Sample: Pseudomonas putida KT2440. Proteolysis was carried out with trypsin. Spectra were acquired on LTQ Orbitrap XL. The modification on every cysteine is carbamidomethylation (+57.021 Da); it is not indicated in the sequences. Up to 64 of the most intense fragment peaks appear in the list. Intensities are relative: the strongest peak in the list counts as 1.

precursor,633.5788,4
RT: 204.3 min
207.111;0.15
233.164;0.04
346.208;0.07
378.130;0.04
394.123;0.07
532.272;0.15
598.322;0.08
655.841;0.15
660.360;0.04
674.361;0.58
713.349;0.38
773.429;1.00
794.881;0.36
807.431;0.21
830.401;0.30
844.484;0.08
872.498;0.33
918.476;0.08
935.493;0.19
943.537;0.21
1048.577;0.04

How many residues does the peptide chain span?
Residue count: 23.

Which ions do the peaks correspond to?
346.208 y4+
532.272 y6+ +GE
660.360 y7+ +K
807.431 y8+ +F
935.493 y9+ +Q
1048.577 y10+ +I
598.322 y11++ +F
655.841 y12++ +D
713.349 y13++ +D
794.881 y14++ +Y
830.401 y15++ +A
674.361 b6+
773.429 b7+ +V
872.498 b8+ +V
943.537 b9+ +A
918.476 y9-NH3+
378.130 internal-DDF
394.123 internal-YDD

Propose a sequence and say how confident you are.
GFIRAEVVAYDDFIQFKGEAGAK - very strong, 99%

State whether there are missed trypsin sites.
2 altogether: after R4 and K17.